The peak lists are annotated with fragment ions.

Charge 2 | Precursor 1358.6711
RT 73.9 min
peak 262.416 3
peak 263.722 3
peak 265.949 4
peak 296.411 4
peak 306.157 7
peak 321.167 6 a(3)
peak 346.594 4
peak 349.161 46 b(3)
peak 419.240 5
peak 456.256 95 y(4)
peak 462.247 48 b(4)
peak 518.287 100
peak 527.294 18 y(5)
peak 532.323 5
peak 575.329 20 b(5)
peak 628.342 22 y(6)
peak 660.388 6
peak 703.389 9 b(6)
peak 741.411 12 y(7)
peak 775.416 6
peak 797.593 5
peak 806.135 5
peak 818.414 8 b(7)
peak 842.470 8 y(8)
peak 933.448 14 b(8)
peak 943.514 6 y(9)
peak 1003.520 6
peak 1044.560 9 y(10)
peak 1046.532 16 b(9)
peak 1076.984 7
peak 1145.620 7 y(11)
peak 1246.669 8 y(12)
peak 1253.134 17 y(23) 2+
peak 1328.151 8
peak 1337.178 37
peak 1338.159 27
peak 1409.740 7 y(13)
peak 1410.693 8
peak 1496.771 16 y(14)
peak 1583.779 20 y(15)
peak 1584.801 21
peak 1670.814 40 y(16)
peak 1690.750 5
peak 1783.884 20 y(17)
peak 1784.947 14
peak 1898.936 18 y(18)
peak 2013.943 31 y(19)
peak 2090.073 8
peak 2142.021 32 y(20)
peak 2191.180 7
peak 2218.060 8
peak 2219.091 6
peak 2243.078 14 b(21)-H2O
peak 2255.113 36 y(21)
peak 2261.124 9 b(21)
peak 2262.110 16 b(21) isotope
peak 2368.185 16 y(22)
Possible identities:
1) [+43.0058]-PAHLLQDDISSSYTTTTTITAPPSR | 0.99
Molecular formula: C116H186N32O43; Matched intensity: 67%; Bond coverage: 20 of 24; Protein: Stearoyl-CoA desaturase (SCD, O00767); Order taken from the database: P1-A2, P22-R25

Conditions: Sample organism: Homo sapiens. Conditions of this sample: strain: U2OS; treatment: untreated; time: 0 h; extract: His10-SUMO-2 conjugate purification (denaturing). Protease: trypsin. Fragmented by HCD.